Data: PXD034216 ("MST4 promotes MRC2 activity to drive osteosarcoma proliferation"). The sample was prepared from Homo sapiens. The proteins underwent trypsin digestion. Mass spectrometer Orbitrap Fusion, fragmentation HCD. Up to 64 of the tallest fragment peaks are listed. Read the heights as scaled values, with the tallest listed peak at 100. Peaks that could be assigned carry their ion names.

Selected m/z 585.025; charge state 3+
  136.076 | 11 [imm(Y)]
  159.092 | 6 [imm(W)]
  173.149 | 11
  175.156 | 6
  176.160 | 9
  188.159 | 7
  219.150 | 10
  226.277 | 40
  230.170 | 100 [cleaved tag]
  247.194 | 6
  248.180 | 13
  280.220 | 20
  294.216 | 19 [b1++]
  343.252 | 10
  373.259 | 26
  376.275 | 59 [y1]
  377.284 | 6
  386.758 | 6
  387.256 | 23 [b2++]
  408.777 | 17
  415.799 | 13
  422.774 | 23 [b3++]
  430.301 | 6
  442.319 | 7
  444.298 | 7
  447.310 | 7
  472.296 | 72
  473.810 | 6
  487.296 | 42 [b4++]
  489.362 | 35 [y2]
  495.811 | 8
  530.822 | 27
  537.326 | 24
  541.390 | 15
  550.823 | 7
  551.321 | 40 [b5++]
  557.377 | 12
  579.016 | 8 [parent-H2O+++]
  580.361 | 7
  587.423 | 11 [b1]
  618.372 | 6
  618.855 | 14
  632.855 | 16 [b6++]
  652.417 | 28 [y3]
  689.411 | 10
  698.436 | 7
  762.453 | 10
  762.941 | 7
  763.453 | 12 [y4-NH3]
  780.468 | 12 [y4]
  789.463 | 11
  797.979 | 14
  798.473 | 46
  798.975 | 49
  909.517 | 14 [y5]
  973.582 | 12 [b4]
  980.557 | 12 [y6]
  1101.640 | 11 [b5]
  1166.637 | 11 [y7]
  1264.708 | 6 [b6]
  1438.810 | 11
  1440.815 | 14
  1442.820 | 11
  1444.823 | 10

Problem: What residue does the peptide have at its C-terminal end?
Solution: Residue: lysine (K).

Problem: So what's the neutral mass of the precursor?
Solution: In daltons, 1752.053, from (m/z − 1.00728) × 3.

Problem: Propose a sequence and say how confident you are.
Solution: [TMT6plex]-K[TMT6plex]WAEQYLK[TMT6plex]
Confidence in the match: almost certain
Close rivals: none

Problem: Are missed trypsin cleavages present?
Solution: It contains 1, located after K1.